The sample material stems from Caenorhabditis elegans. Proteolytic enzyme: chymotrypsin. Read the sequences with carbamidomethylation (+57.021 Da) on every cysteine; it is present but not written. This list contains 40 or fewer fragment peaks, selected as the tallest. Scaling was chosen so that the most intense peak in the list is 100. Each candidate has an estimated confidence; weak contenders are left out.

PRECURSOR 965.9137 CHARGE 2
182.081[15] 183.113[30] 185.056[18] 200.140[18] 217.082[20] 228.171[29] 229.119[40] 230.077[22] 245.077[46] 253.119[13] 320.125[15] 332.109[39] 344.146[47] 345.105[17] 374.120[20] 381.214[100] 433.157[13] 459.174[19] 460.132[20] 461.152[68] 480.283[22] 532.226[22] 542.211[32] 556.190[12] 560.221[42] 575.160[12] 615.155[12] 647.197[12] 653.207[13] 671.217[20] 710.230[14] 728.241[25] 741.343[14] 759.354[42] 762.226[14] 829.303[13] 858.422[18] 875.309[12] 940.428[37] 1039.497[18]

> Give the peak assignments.
182.081 -> y1, 229.119 -> b2, 253.119 -> y2, 320.125 -> internal DGF, 332.109 -> internal SED, 344.146 -> b3, 345.105 -> internal DDN, 374.120 -> internal EDE, 381.214 -> y3, 459.174 -> b4, 460.132 -> internal DDDN, 461.152 -> internal SEDE, 480.283 -> y4, 556.190 -> b5-NH3, 671.217 -> b6-NH3, 728.241 -> b7-NH3, 875.309 -> b8-NH3, 940.428 -> y8, 1039.497 -> y9

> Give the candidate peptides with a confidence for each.
LDDDNDGFVSEDEVKAY (very high)

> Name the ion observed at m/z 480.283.
m/z 480.283 corresponds to y4, i.e. the last 4 residues (VKAY), charge 1+.

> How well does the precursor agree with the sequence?
Referenced to the computed m/z of 965.9131, the error is +0.6 ppm.

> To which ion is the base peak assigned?
The identity of the m/z 381.214 peak is y3: the last 3 residues (KAY), charge 1+.